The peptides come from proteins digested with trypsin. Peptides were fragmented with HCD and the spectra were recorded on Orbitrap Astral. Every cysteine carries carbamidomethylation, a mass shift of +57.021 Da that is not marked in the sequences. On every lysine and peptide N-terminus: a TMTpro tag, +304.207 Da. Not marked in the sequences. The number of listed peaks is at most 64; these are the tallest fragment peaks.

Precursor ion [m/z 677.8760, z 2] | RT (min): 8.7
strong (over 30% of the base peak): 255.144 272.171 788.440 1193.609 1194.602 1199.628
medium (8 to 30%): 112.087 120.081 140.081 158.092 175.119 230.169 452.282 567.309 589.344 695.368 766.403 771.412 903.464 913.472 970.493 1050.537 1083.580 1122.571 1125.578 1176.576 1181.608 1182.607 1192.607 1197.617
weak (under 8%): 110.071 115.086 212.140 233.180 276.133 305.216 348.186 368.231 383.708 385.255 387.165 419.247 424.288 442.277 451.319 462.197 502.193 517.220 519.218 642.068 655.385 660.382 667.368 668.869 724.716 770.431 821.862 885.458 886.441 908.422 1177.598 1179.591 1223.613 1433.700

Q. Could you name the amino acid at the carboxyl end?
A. Arginine [R].

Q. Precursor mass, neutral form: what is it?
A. Neutral mass = 2 × (m/z − 1.00728) = 1353.737 Da.

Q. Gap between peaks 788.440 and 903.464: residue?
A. Subtraction gives 115.024, which matches the residue mass of aspartate (D) (115.027).

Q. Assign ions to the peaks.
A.
Imm-R-NH3: 112.087
Imm-F: 120.081
y1-NH3: 158.092
y1: 175.119
y2-NH3: 255.144
y2: 272.171
internal AFG: 276.133
intact tag: 305.216
y3-NH3: 368.231
y3: 385.255
a1: 424.288
y4: 442.277
b1: 452.282
internal DQAF: 462.197
b2: 567.309
y5: 589.344
y6: 660.382
a3: 667.368
precursor-H2O(2+): 668.869
b3: 695.368
b4: 766.403
y7-NH3: 771.412
y7: 788.440
y8-H2O: 885.458
y8-NH3: 886.441
y8: 903.464
b5: 913.472
b6: 970.493
b7: 1083.580

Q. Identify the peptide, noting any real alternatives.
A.
- FDQAFGLPR | near certain, 99%

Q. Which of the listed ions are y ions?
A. y1, y2, y3, y4, y5, y6, y7 and y8.

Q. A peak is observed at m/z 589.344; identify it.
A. m/z 589.344 is labelled y5, which refers to the last 5 residues (FGLPR), charge 1+.